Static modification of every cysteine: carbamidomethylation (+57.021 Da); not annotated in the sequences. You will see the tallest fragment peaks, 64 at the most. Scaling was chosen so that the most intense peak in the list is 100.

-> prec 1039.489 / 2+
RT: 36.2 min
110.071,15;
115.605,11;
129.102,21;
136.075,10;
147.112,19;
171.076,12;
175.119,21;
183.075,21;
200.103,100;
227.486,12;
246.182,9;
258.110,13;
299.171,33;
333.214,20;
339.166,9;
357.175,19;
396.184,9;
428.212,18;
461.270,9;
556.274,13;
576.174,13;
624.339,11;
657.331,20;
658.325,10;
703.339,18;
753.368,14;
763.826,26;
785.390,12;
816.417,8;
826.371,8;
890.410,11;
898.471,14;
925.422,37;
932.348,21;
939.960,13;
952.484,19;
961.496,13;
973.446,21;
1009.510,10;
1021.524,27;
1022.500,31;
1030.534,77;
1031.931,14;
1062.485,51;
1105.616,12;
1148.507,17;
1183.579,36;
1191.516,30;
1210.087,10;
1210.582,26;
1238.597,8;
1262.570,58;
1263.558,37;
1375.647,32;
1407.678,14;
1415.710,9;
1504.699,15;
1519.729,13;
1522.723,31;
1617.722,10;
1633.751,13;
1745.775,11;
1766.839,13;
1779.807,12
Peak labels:
ion	m/z
y1 +K	147.112
y2 +V	246.182
y3 +S	333.214
y4 +Q	461.270
y5 +Y	624.339
y6 +E	753.368
y8 +GD	925.422
y9 +H	1062.485
y10 +E	1191.516
y11 +A	1262.570
y12 +L	1375.647
y13 +F	1522.723
y15 +EQ	1779.807
y15²⁺	890.410
y16²⁺ +V	939.960
b2 +AQ	200.103
b3 +V	299.171
b4 +E	428.212
b5 +Q	556.274
b6 +F	703.339
b7 +L	816.417
b11	1210.582
b14 +DEY	1617.722
b15 +Q	1745.775
y1-H2O	129.102
y13-H2O	1504.699
y14-NH3	1633.751
b2-NH3	183.075
int(EQ)	258.110
int(QVE-H2O)	339.166
int(QVE)	357.175
immonium H	110.071
immonium Y	136.075
Peptide: AQVEQFLAEHGDEYQSVK (confidence 99%)
Calculated monoisotopic mass: 2076.9752 Da; Explained intensity: 56%; Bond coverage: 16 of 17; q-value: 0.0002; Precursor neutral mass: 2076.963 Da

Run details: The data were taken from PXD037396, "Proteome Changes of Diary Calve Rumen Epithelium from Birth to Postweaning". The sample originates from Bos taurus. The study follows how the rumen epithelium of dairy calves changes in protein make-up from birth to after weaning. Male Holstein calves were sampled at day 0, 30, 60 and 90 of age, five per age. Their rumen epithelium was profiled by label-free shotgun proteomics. Experimental condition: strain: Holstein; material: rumen epithelium. Peptides were produced with trypsin as the protease. The instrument in this experiment was Q Exactive HF; ions were fragmented by HCD.